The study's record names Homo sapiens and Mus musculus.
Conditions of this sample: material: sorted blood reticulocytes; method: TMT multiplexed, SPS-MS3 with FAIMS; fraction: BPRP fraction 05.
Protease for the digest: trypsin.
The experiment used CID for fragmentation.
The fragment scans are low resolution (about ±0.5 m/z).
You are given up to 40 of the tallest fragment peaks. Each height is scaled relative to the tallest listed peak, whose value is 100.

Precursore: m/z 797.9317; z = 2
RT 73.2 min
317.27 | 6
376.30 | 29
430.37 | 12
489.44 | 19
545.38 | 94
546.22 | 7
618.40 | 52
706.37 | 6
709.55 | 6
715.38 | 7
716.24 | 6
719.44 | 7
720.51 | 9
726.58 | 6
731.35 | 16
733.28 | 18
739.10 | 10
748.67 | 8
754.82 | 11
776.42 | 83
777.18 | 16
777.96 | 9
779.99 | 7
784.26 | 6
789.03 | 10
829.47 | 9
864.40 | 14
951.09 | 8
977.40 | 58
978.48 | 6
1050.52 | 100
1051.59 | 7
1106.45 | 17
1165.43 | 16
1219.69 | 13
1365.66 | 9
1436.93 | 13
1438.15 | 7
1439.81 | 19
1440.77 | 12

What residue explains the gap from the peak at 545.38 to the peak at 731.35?
The distance between the peaks is 185.97, which fits the residue mass of tryptophan (W), 186.08.

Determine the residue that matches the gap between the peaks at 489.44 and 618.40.
The interval measures 128.96 and matches glutamate (E), residue mass 129.04.

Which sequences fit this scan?
1. [+229.1629]-SIDWMDEIK[+229.1629] (prob. 99%)

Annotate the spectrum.
376.30 [y1]; 489.44 [y2]; 618.40 [y3]; 733.28 [y4]; 864.40 [y5]; 1050.52 [y6]; 1165.43 [y7]; 317.27 [b1]; 430.37 [b2]; 545.38 [b3]; 731.35 [b4]; 977.40 [b6]; 1106.45 [b7]; 1219.69 [b8]; 715.38 [y4-H2O]; 789.03 [precursor-H2O++]; 546.22 [b3 iso1]; 978.48 [b6 iso1]; 1051.59 [y6 iso1]